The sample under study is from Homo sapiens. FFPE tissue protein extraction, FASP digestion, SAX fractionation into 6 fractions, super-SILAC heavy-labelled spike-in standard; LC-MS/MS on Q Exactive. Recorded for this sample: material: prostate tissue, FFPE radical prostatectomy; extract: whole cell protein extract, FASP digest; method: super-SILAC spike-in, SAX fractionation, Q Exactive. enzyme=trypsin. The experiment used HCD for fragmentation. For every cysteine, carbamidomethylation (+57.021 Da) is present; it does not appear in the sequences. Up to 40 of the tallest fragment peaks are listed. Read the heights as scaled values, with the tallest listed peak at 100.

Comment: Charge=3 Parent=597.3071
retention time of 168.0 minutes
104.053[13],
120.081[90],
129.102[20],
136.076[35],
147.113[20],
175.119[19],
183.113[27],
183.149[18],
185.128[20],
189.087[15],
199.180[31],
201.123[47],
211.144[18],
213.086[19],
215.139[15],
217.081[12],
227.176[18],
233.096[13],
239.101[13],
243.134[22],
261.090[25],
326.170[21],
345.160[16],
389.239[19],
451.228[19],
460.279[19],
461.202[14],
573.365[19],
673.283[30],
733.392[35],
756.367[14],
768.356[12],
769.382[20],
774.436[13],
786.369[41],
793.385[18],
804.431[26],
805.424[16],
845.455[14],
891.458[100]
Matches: {"MELSPDLISACLALEK": "firm"}
Modifications: only the fixed ones | Monoisotopic mass: 1788.9002 Da | Share of listed intensity explained: 45% | Protein match: KN motif and ankyrin repeat domain-containing protein 2 (KANK2, Q63ZY3) | Residues: 588-603 | Organism: Homo sapiens
Fragment matches: Imm-M (104.053); y1-H2O (129.102); y1 (147.113); a2 (233.096); b2 (261.090); internal PDL (326.170); internal ACL (345.160); y3 (389.239); y4 (460.279); b4 (461.202); y5 (573.365); b6 (673.283); y6 (733.392); b7-H2O (768.356); b7 (786.369); y7 (804.431); y8 (891.458)